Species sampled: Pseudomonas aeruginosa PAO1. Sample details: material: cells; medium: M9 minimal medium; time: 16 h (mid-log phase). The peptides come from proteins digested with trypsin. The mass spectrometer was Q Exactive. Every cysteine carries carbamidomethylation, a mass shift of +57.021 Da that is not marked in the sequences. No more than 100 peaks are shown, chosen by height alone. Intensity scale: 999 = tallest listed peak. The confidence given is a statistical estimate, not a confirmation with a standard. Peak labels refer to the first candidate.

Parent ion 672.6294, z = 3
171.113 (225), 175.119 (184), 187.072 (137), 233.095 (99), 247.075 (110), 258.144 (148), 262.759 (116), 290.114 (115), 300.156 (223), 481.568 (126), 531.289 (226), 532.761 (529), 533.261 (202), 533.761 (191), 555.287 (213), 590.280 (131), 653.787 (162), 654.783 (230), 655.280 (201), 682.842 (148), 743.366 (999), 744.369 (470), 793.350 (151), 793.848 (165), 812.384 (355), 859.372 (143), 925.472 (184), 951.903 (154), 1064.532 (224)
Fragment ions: 171.113 [b2], 175.119 [y1], 187.072 [internal-GE], 247.075 [internal-MD], 300.156 [b3], 531.289 [y5], 532.761 [y10++], 533.261 [y10++ isotope], 533.761 [y10++ 2nd isotope], 590.280 [y11++], 743.366 [y7], 744.369 [y7 isotope], 793.350 [y15++], 793.848 [y15++ isotope], 951.903 [y18++]
Peptide: IGEMDSGFDPSHPDTPASR
Chance of being right: 99%
Mods: none
Theoretical neutral mass: 2014.8691 Da
Error: -1.3 ppm
Explained intensity: 62%
Source protein: Probable serine protease (PA3535, Q9HY75)
Protein positions: 75-93
Species: Pseudomonas aeruginosa